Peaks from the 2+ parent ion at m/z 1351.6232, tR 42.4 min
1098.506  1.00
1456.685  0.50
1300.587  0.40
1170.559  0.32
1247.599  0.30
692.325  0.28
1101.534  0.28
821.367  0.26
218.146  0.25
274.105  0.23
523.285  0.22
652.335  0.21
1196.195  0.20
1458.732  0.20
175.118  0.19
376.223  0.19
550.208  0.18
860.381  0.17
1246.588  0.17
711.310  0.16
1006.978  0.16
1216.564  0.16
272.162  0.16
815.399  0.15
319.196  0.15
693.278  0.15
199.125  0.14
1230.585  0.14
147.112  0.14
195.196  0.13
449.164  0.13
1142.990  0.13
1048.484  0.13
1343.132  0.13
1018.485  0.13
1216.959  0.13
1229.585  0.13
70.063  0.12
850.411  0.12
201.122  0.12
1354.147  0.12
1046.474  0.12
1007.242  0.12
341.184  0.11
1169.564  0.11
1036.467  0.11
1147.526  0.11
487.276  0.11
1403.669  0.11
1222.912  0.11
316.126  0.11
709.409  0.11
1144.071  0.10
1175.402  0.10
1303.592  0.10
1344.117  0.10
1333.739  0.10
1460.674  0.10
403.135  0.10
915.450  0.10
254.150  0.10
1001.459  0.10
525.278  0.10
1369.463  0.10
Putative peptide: SIAFEGSEGPATVGVMAPGEYEFGTAK
Probability: 80%
Lower-ranked matches: SIAFSGEEGPATVGVMAPGEYEFGTAK (confidence 5%)
Observed mass: 2701.232 Da
Fragment assignments (best match):
y1 147.112
y2 218.146
y3 319.196
y4 376.223
y5 523.285
y6 652.335
y7 815.399
y9 1001.459
y10 1098.506
y11 1169.564
y12 1300.587
y14 1456.685
b2 201.122
b3 272.162
b7 692.325
b8 821.367
b11 1046.474
b12 1147.526
b13 1246.588
b14 1303.592
b3-H2O 254.150
b9-H2O 860.381
a11 1018.485
precursor-NH3^2 1343.132
internal EGS 274.105
immonium P 70.063

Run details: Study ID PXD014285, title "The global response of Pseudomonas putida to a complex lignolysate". The origin of the sample is Pseudomonas putida KT2440. Conditions of this sample: strain: KT2440; material: cell pellet; time: 10 hours. Proteins were digested with trypsin. Acquired on 6550 iFunnel Q-TOF LC/MS.